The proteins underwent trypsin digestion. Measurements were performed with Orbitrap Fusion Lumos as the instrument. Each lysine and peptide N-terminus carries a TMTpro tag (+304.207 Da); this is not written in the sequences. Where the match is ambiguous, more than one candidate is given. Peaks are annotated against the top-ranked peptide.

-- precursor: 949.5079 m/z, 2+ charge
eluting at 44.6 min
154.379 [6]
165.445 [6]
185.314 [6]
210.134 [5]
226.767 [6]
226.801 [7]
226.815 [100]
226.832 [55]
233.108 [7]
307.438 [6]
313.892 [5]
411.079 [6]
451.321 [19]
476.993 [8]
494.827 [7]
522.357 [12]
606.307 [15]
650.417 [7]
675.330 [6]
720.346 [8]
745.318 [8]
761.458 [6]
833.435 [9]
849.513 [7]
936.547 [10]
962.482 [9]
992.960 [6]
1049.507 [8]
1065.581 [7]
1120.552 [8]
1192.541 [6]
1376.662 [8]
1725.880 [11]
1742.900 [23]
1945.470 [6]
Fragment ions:
y(1) +K: 451.32
y(2) +A: 522.36
y(3) +Q: 650.42
y(5) +AQ: 849.51
y(6) +S: 936.55
y(7) +E: 1065.58
b(3) +DAD: 606.31
b(4) +N: 720.35
b(5) +L: 833.44
b(6) +E: 962.48
b(7) +S: 1049.51
b(8) +A: 1120.55
b(10) +QQ: 1376.66
y(4)-17: 761.46
Top hit: DADNLESAQQAK
Probability correct: 99%
PTMs: only the fixed ones
Theoretical neutral mass: 1897.0038 Da
Matched intensity: 31%
Backbone bonds with an ion: 9 of 11
Residues whose order the peaks leave open: D1-D3